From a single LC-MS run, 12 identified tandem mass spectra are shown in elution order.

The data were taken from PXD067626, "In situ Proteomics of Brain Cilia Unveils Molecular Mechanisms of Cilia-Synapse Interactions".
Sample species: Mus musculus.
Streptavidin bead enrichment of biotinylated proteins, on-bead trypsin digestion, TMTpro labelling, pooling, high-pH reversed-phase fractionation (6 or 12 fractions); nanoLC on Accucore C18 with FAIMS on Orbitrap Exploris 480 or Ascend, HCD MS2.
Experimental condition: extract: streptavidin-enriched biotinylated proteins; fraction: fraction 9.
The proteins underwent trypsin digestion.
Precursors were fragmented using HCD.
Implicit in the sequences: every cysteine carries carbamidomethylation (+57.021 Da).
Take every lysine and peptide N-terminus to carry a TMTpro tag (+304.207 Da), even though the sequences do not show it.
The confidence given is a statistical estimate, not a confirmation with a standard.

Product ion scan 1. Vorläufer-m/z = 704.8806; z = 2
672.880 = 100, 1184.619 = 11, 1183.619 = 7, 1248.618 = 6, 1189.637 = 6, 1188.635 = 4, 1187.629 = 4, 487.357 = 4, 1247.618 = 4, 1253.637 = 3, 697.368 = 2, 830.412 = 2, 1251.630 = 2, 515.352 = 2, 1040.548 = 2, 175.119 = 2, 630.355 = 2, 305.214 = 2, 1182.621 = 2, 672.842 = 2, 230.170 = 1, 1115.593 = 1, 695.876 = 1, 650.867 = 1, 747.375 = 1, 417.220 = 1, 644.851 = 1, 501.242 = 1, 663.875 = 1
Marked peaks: y1+ +R = 175.119 | y4+ +GNA = 417.220 | y7+ +QTT = 747.375 | b2+ +PI = 515.352 | y5-NH3+ = 501.242 | y8-CH4SO+ = 830.412 | a2+ = 487.357 | precursor-CH4SO++ = 672.880 | precursor-H2O++ = 695.876 | tag ion = 305.214
Putative peptide: PIM(ox)QTTGNAR [85%]
Modifications: oxidation on M3 | Theoretical neutral mass: 1407.7465 Da | Protein: Neutral cholesterol ester hydrolase 1 (Nceh1, Q8BLF1) | Protein positions: 302-311

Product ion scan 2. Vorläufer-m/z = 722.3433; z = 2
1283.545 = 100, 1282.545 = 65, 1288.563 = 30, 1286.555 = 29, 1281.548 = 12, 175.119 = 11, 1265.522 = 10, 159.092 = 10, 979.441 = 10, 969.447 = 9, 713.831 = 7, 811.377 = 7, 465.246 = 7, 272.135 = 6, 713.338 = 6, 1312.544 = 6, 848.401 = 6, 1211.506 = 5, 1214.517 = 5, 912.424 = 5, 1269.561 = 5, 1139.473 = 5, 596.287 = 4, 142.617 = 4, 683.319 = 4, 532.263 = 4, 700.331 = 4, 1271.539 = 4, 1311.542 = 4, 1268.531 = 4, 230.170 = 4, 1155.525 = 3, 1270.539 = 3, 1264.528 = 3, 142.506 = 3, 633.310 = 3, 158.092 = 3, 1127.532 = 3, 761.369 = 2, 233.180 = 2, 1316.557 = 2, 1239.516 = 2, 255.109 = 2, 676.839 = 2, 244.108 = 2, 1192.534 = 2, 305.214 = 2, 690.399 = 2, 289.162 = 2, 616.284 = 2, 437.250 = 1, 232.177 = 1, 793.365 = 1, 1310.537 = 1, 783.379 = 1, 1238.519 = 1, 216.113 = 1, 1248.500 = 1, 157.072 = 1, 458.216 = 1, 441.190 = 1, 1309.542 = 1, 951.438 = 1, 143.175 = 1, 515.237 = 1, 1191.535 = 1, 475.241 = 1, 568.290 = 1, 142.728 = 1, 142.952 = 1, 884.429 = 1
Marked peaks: y1+ +R = 175.119 | y2+ +N = 289.162 | y3+ +W = 475.241 | y4+ +G = 532.263 | y5+ +T = 633.310 | y6+ +Q = 761.369 | y7+ +S = 848.401 | y8+ +M = 979.441 | b1+ +C = 465.246 | b2+ +M = 596.287 | b3+ +S = 683.319 | b4+ +Q = 811.377 | b5+ +T = 912.424 | b6+ +G = 969.447 | b7+ +W = 1155.525 | b8+ +N = 1269.561 | y1-NH3+ = 158.092 | y2-NH3+ = 272.135 | y3-NH3+ = 458.216 | y4-NH3+ = 515.237 | y5-NH3+ = 616.284 | b4-H2O+ = 793.365 | b6-H2O+ = 951.438 | a1+ = 437.250 | a2+ = 568.290 | a4+ = 783.379 | a5+ = 884.429 | a7+ = 1127.532 | precursor-H2O++ = 713.338 | precursor-NH3++ = 713.831 | W immonium = 159.092 | tag ion = 305.214
Putative peptide: CMSQTGWNR [99%]
Modifications: only the fixed ones | Theoretical neutral mass: 1442.6719 Da | Protein: Glucose-6-phosphate 1-dehydrogenase X (G6pdx, Q00612) | Protein positions: 158-166 | Peptide ends: one end was not made by the enzyme

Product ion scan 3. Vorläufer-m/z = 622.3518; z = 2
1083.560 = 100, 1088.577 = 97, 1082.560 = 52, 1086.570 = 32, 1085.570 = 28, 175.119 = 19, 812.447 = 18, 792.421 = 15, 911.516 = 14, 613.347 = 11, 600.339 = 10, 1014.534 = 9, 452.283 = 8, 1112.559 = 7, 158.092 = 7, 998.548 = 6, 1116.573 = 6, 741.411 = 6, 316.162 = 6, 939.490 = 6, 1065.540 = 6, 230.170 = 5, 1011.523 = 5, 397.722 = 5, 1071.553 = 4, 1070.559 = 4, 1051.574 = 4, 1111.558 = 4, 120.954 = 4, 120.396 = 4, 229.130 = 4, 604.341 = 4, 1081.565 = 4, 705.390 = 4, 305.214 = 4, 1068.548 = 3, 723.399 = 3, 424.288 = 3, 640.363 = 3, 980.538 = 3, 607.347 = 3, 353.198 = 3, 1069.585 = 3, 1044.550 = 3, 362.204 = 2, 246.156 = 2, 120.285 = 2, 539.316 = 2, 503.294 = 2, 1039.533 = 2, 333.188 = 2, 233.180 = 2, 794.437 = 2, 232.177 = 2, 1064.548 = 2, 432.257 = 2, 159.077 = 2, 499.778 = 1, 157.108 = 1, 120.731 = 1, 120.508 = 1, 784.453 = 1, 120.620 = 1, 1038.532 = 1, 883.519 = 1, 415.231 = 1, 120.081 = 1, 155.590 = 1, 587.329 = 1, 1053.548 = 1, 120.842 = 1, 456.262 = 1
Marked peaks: y1+ +R = 175.119 | y2+ +A = 246.156 | y3+ +S = 333.188 | y4+ +V = 432.257 | y5+ +A = 503.294 | y6+ +T = 604.341 | y7+ +T = 705.390 | y7++ = 353.198 | y8+ +S = 792.421 | b1+ +F = 452.283 | b2+ +S = 539.316 | b3+ +T = 640.363 | b4+ +T = 741.411 | b5+ +A = 812.447 | b6+ +V = 911.516 | b7+ +S = 998.548 | b8+ +A = 1069.585 | y1-H2O+ = 157.108 | y1-NH3+ = 158.092 | y2-NH3+ = 229.130 | y3-NH3+ = 316.162 | y4-NH3+ = 415.231 | b4-H2O+ = 723.399 | b5-H2O+ = 794.437 | b7-H2O+ = 980.538 | b8-H2O+ = 1051.574 | a1+ = 424.288 | a5+ = 784.453 | a6+ = 883.519 | precursor-H2O++ = 613.347 | F immonium = 120.081 | tag ion = 305.214
Putative peptide: FSTTAVSAR [99%]
Modifications: only the fixed ones | Theoretical neutral mass: 1242.6893 Da | Protein: Syntaxin-binding protein 1 (Stxbp1, O08599) | Protein positions: 510-518 | Peptide ends: one end was not made by the enzyme

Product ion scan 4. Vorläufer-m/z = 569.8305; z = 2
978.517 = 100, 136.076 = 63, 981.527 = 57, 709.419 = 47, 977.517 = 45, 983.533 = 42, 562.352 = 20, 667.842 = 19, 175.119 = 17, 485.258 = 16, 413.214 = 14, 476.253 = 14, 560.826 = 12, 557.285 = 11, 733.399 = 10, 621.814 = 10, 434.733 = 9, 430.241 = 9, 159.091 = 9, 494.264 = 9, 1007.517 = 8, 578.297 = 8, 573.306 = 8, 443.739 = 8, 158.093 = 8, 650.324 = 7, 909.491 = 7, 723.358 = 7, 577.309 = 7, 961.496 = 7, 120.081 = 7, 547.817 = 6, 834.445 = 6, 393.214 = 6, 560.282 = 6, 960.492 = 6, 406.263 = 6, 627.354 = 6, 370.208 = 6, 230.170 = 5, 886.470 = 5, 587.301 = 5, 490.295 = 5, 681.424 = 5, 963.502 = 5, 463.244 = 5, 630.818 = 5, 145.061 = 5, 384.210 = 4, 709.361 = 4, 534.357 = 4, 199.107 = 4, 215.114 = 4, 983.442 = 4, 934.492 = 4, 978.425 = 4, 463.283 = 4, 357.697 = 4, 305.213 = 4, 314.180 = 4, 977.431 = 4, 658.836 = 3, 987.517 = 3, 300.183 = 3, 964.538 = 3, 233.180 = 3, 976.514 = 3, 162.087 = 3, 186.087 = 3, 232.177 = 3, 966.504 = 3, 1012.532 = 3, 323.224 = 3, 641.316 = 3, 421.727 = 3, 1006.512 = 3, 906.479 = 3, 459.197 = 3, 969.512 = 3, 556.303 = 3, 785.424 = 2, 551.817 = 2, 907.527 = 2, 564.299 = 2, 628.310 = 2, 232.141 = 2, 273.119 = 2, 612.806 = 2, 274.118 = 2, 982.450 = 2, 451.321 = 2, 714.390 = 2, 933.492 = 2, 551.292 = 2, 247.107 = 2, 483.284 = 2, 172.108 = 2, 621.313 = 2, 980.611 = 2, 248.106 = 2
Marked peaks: y1+ +R = 175.119 | y2+ +G = 232.141 | y4+ +PT = 430.241 | y5+ +F = 577.309 | y7+ +GV = 733.399 | b1+ +T = 406.263 | b2+ +G = 463.283 | b3+ +V = 562.352 | b4+ +F = 709.419 | b6+ +PT = 907.527 | b7+ +G = 964.538 | y1-NH3+ = 158.093 | y2-NH3+ = 215.114 | y4-NH3+ = 413.214 | y5-NH3+ = 560.282 | a3+ = 534.357 | a4+ = 681.424 | precursor-H2O++ = 560.826 | F immonium = 120.081 | tag ion = 305.213
Putative peptide: TGVFPTGR [98%]
Modifications: only the fixed ones | Theoretical neutral mass: 1137.6467 Da | Protein: Protein SCAI (Scai, Q8C8N2) | Protein positions: 370-377 | Peptide ends: one end was not made by the enzyme

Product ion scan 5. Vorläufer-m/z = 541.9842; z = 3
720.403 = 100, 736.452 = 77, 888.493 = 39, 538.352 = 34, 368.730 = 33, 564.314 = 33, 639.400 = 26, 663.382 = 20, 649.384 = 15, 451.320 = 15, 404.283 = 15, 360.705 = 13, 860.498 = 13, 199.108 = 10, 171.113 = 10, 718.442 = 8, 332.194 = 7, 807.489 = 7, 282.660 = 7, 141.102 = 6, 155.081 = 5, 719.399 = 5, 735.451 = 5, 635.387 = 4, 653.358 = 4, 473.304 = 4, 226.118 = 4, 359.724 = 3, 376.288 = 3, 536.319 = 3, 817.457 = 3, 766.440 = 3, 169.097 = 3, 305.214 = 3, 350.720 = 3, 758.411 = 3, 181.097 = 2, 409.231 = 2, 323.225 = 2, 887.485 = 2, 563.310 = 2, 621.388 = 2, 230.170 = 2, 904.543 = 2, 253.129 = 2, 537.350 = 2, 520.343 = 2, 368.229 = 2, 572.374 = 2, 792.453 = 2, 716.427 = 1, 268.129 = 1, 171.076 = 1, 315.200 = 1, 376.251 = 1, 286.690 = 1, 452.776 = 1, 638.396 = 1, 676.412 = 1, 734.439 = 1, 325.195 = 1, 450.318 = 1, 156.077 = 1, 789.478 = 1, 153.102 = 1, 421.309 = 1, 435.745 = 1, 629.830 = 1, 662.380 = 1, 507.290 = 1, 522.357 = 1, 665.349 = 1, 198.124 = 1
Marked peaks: y1+ +K = 451.320 | y2+ +S = 538.352 | y3+ +T = 639.400 | y4+ +P = 736.452 | y4++ = 368.730 | y5+ +A = 807.489 | y6+ +P = 904.543 | y6++ = 452.776 | b1+ +V = 404.283 | b2+ +C = 564.314 | b3+ +V = 663.382 | b4+ +G = 720.403 | b5+ +P = 817.457 | b6+ +A = 888.493 | y2-H2O+ = 520.343 | y3-H2O+ = 621.388 | y4-H2O+ = 718.442 | y4-H2O++ = 359.724 | y5-H2O+ = 789.478 | a1+ = 376.288 | a3+ = 635.387 | a6+ = 860.498 | int. PA-CO = 141.102 | int. GP = 155.081 | int. PA = 169.097 | int. PT-CO = 171.113 | int. PT-H2O = 181.097 | int. PT = 199.108 | int. GPA = 226.118 | tag ion = 305.214
Putative peptide: VCVGPAPTSK [99%]
Modifications: only the fixed ones | Theoretical neutral mass: 1622.9311 Da | Protein: Propionyl-CoA carboxylase alpha chain, mitochondrial (Pcca, Q91ZA3) | Protein positions: 106-115 | Peptide ends: one end was not made by the enzyme

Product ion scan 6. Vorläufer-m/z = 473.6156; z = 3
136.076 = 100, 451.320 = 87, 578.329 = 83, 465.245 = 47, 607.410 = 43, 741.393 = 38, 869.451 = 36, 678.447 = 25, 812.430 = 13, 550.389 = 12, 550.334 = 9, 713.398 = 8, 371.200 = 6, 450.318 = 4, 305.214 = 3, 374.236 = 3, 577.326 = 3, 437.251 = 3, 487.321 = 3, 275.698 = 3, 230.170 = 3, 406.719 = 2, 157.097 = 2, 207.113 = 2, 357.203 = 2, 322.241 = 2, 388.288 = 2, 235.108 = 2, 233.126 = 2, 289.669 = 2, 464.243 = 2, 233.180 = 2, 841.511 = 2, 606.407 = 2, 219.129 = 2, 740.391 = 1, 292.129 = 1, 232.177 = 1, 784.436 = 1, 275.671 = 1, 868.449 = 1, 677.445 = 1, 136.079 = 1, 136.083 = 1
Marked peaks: y1+ +K = 451.320 | y2+ +V = 550.389 | y2++ = 275.698 | y3+ +G = 607.410 | y4+ +A = 678.447 | y5+ +Y = 841.511 | b1+ +C = 465.245 | b2+ +L = 578.329 | b3+ +Y = 741.393 | b4+ +A = 812.430 | b5+ +G = 869.451 | a1+ = 437.251 | a2+ = 550.334 | a3+ = 713.398 | a4+ = 784.436 | int. GV = 157.097 | int. YA-CO = 207.113 | int. YA = 235.108 | int. YAG = 292.129 | Y immonium = 136.076 | tag ion = 305.214
Putative peptide: CLYAGVK [99%]
Modifications: only the fixed ones | Theoretical neutral mass: 1417.8249 Da | Peptide ends: one end was not made by the enzyme

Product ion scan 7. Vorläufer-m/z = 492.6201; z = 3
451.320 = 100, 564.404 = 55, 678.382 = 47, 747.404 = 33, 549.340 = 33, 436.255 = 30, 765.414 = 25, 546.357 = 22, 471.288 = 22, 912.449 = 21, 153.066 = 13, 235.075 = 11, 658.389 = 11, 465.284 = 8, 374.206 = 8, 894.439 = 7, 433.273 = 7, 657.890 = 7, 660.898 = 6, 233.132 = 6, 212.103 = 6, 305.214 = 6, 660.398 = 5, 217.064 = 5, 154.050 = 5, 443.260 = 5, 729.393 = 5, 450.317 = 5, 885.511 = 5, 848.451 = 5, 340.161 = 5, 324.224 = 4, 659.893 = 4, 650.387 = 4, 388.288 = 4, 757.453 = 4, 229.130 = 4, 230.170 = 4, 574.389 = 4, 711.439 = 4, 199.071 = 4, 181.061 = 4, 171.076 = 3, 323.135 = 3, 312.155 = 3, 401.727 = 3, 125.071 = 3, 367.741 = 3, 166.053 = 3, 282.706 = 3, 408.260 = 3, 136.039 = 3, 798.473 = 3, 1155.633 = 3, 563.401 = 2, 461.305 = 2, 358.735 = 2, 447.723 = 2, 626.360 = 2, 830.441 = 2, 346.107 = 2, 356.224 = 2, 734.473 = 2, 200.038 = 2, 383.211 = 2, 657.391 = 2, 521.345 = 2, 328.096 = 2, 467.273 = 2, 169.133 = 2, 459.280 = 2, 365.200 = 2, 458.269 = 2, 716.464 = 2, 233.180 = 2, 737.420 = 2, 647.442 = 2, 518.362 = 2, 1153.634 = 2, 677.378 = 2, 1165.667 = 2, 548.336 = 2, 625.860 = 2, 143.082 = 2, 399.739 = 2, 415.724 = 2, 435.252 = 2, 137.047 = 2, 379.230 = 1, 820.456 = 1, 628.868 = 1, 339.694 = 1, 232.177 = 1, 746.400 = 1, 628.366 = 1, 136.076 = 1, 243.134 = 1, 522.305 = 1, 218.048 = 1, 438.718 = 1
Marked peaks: y1+ +K = 451.320 | y2+ +I = 564.404 | y2++ = 282.706 | y3+ +M(ox) = 711.439 | y3++ = 356.224 | y4+ +S = 798.473 | y4++ = 399.739 | b1+ +M = 436.255 | b2+ +L = 549.340 | b3+ +E = 678.382 | b4+ +S = 765.414 | b5+ +M(ox) = 912.449 | y3-CH4SO+ = 647.442 | y3-CH4SO++ = 324.224 | y4-CH4SO+ = 734.473 | y4-CH4SO++ = 367.741 | b4-H2O+ = 747.404 | b5-CH4SO+ = 848.451 | b5-H2O+ = 894.439 | a1+ = 408.260 | a2+ = 521.345 | a3+ = 650.387 | a4+ = 737.420 | precursor-CH4SO+++ = 471.288 | int. SM(ox)-H2O = 217.064 | int. SM(ox) = 235.075 | int. LE = 243.134 | tag ion = 305.214
Putative peptide: MLESM(ox)IK [99%]
Modifications: oxidation on M5 | Theoretical neutral mass: 1474.8385 Da | Protein: Pyruvate kinase PKM (Pkm, P52480) | Protein positions: 330-336 | Peptide ends: one end was not made by the enzyme

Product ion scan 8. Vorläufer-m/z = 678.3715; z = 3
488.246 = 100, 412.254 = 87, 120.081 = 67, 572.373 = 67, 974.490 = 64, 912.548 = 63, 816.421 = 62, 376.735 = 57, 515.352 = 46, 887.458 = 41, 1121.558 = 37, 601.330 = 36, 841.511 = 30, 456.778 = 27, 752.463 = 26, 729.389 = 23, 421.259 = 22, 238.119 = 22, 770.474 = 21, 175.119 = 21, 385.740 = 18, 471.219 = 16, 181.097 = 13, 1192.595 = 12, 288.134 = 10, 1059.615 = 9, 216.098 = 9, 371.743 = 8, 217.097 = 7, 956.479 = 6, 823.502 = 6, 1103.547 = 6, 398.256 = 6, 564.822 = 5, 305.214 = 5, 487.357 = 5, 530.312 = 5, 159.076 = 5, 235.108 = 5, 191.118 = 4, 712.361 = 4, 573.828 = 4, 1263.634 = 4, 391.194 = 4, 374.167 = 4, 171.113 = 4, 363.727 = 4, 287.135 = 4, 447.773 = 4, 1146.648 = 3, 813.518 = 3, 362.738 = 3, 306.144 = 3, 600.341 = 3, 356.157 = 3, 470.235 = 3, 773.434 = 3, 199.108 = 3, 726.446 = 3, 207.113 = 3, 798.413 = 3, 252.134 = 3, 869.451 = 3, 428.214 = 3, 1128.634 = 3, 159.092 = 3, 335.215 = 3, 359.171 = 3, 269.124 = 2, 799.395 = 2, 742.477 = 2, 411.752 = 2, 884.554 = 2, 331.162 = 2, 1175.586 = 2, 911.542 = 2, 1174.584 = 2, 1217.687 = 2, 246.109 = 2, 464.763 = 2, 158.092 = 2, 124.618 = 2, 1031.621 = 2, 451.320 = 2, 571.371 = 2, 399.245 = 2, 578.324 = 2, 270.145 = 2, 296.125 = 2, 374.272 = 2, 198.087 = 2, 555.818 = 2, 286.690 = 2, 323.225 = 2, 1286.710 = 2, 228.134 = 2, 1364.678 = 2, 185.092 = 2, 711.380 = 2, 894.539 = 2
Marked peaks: y1+ +R = 175.119 | y3+ +SE = 391.194 | y4+ +P = 488.246 | y5+ +I = 601.330 | y6+ +Q = 729.389 | y7+ +S = 816.421 | y8+ +A = 887.458 | y9+ +S = 974.490 | y10+ +F = 1121.558 | y11+ +A = 1192.595 | y12+ +A = 1263.634 | y13+ +T = 1364.678 | b2+ +PL = 515.352 | b3+ +G = 572.373 | b5+ +PT = 770.474 | b6+ +A = 841.511 | b7+ +A = 912.548 | b8+ +F = 1059.615 | b9+ +S = 1146.648 | b10+ +A = 1217.687 | y1-NH3+ = 158.092 | y2-NH3+ = 287.135 | y3-NH3+ = 374.167 | y4-H2O+ = 470.235 | y4-NH3+ = 471.219 | y6-H2O+ = 711.380 | y6-NH3+ = 712.361 | y7-H2O+ = 798.413 | y7-NH3+ = 799.395 | y8-H2O+ = 869.451 | y9-H2O+ = 956.479 | y10-H2O+ = 1103.547 | y11-H2O+ = 1174.584 | b5-H2O+ = 752.463 | b6-H2O+ = 823.502 | b7-H2O+ = 894.539 | b9-H2O+ = 1128.634 | b11-H2O+ = 1286.710 | a1+ = 374.272 | a2+ = 487.357 | a5+ = 742.477 | a6+ = 813.518 | a7+ = 884.554 | a8+ = 1031.621 | int. SA = 159.076 | int. LG = 171.113 | int. PT-H2O = 181.097 | int. PS = 185.092 | int. SQ-H2O = 198.087 | int. PT = 199.108 | int. FS-CO = 207.113 | int. SQ = 216.098 | int. FS-H2O = 217.097 | int. FS = 235.108 | int. SAS = 246.109 | int. PTA-H2O = 252.134 | int. PTA = 270.145 | int. AFS-H2O = 288.134 | int. AFS = 306.144 | F immonium = 120.081 | tag ion = 305.214 | y11-H2O+ 13C = 1175.586
Putative peptide: PLGPTAAFSASQIPSER [99%]
Modifications: only the fixed ones | Theoretical neutral mass: 2032.0914 Da | Protein: Phosphatidylinositol 4-phosphate 5-kinase type-1 gamma (Pip5k1c, O70161) | Protein positions: 467-483

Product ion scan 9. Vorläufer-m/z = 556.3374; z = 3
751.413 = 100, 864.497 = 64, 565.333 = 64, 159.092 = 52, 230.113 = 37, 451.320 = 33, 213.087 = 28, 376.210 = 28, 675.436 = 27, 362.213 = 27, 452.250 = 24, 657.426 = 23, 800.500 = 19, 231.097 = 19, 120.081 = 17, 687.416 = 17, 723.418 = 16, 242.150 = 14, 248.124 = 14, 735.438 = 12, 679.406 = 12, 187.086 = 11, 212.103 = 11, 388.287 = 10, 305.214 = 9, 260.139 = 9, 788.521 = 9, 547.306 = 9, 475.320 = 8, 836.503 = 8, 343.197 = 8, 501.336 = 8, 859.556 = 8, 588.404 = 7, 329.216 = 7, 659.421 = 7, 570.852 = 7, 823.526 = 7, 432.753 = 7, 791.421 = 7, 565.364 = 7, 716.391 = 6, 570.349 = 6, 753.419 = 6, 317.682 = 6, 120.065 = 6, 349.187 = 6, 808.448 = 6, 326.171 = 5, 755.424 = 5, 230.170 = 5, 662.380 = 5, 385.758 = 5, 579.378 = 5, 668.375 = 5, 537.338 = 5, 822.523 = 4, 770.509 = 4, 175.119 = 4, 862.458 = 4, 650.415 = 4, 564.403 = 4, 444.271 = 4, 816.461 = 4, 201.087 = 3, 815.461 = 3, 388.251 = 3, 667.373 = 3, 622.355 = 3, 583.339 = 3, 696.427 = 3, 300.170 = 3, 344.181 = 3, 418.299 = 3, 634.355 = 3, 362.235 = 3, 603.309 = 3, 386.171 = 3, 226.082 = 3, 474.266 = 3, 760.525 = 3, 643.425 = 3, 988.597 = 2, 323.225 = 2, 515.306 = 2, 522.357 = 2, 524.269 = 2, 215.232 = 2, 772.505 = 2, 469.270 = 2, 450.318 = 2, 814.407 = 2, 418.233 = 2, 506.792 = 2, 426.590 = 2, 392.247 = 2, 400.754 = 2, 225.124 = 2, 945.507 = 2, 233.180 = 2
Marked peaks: y1+ +K = 451.320 | y2+ +N = 565.364 | y3+ +N = 679.406 | y4+ +E = 808.448 | b1+ +G = 362.235 | b2+ +L = 475.320 | b3+ +L = 588.404 | b4+ +S = 675.436 | b5+ +L = 788.521 | b6+ +A = 859.556 | b7+ +E = 988.597 | y3-NH3+ = 662.380 | y4-NH3+ = 791.421 | y5-NH3+ = 862.458 | b4-H2O+ = 657.426 | b5-H2O+ = 770.509 | a5+ = 760.525 | tag ion = 305.214
Putative peptide: GLLSLAENNK [99%]
Modifications: only the fixed ones | Theoretical neutral mass: 1665.9911 Da | Protein: Deoxyribonuclease TATDN1 (Tatdn1, Q6P8M1) | Protein positions: 95-104 | Peptide ends: one end was not made by the enzyme

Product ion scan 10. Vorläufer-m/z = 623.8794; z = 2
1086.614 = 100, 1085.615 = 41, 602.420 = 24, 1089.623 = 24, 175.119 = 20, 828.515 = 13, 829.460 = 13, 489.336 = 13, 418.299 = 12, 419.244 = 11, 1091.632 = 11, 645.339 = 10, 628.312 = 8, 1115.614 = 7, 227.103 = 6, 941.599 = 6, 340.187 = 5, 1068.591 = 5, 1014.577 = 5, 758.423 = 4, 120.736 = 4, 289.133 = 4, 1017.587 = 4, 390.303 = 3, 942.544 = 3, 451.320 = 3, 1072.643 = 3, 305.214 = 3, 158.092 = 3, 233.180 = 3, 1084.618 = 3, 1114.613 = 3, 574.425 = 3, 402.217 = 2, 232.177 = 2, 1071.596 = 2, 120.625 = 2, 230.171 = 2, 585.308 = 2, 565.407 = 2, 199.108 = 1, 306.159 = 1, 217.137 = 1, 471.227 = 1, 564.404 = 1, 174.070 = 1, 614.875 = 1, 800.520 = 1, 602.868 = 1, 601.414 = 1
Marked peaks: y1+ +R = 175.119 | y2+ +M = 306.159 | y3+ +L = 419.244 | y5+ +PE = 645.339 | y6+ +I = 758.423 | y7+ +A = 829.460 | b1+ +L = 418.299 | b2+ +A = 489.336 | b3+ +I = 602.420 | b5+ +PE = 828.515 | b6+ +L = 941.599 | b7+ +M = 1072.643 | y1-NH3+ = 158.092 | y2-NH3+ = 289.133 | y3-NH3+ = 402.217 | y5-NH3+ = 628.312 | a1+ = 390.303 | a3+ = 574.425 | a5+ = 800.520 | precursor-H2O++ = 614.875 | int. IPE = 340.187 | int. PELM = 471.227 | tag ion = 305.214
Putative peptide: LAIPELMR [99%]
Modifications: only the fixed ones | Theoretical neutral mass: 1245.7440 Da | Peptide ends: one end was not made by the enzyme

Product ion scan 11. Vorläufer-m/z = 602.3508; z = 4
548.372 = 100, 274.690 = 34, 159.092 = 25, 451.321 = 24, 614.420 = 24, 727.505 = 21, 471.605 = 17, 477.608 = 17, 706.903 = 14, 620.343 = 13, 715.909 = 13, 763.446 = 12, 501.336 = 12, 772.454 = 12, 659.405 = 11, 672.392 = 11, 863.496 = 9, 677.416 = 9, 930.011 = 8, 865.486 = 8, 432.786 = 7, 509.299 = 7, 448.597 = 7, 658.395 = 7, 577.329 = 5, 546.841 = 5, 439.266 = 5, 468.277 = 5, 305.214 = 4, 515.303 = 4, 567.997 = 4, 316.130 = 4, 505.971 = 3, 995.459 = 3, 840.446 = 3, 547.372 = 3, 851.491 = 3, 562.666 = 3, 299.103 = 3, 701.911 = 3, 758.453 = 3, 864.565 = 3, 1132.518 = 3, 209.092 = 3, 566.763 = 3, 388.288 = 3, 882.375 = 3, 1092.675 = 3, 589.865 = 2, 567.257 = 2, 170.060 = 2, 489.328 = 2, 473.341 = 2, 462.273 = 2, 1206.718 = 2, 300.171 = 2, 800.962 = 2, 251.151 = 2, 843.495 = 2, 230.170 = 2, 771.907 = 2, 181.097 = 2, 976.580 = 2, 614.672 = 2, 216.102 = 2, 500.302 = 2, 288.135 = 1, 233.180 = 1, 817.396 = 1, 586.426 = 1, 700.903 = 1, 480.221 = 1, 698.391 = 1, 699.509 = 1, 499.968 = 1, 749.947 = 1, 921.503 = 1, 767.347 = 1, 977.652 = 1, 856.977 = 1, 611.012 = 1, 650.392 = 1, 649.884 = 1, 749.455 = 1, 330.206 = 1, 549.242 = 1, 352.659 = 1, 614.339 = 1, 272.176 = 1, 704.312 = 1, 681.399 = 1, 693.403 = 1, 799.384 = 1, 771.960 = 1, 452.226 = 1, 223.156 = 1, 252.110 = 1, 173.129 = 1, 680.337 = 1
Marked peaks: y1+ +K = 451.321 | y2+ +P = 548.372 | y2++ = 274.690 | y3+ +E = 677.416 | y4+ +W = 863.496 | y5+ +L = 976.580 | y11++ = 840.446 | b2+ +PV = 501.336 | b3+ +L = 614.420 | b4+ +I = 727.505 | b5+ +H = 864.565 | b5++ = 432.786 | b6+ +L = 977.652 | b6++ = 489.328 | b7+ +D = 1092.675 | b7++ = 546.841 | b8+ +N = 1206.718 | b9++ +H = 672.392 | b9+++ = 448.597 | b10++ +S = 715.909 | b10+++ = 477.608 | b11++ +L = 772.454 | b11+++ = 515.303 | b12++ +W = 865.486 | b12+++ = 577.329 | b13++ +E = 930.011 | b13+++ = 620.343 | y3-H2O+ = 659.405 | y3-H2O++ = 330.206 | b10-H2O++ = 706.903 | b11-H2O++ = 763.446 | b12-NH3++ = 856.977 | b13-NH3++ = 921.503 | a2+ = 473.341 | a3+ = 586.426 | a4+ = 699.509 | int. IH-CO = 223.156 | int. IH = 251.151 | int. NH = 252.110 | int. LW-CO = 272.176 | int. WE-CO = 288.135 | int. LW = 300.171 | int. WE = 316.130 | int. NHSL = 452.226 | int. HLDN = 480.221 | W immonium = 159.092 | tag ion = 305.214
Putative peptide: PVLIHLDNHSLWEPK [99%]
Modifications: only the fixed ones | Theoretical neutral mass: 2405.3716 Da | Protein: Protein EFR3 homolog B (Efr3b, Q6ZQ18) | Protein positions: 254-268

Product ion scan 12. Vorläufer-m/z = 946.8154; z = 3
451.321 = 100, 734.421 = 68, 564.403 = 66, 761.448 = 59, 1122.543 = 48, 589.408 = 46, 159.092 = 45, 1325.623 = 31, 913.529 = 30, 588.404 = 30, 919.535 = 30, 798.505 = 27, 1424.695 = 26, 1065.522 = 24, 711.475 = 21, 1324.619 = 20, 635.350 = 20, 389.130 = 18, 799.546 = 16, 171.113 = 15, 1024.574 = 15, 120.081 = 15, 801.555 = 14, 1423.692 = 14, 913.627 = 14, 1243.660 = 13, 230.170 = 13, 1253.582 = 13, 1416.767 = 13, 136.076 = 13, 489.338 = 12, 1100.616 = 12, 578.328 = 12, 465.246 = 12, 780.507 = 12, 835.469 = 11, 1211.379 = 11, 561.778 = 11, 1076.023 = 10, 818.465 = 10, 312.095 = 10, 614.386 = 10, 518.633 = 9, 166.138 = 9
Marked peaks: y1+ +K = 451.321 | y2+ +L = 564.403 | y3+ +F = 711.475 | y4+ +S = 798.505 | y5+ +D = 913.529 | y8+ +GSW = 1243.660 | b1+ +C = 465.246 | b2+ +L = 578.328 | b3+ +G = 635.350 | b4+ +V = 734.421 | b5+ +T = 835.469 | b7+ +DD = 1065.522 | b8+ +G = 1122.543 | b9+ +M = 1253.582 | b10+ +A = 1324.619 | b11+ +V = 1423.692 | int. LG = 171.113 | int. TDDG = 389.130 | F immonium = 120.081 | W immonium = 159.092 | b10+ 13C = 1325.623
Putative peptide: CLGVTDDGMAVATGSWDSFLK [99%]
Modifications: only the fixed ones | Theoretical neutral mass: 2837.4225 Da | Peptide ends: one end was not made by the enzyme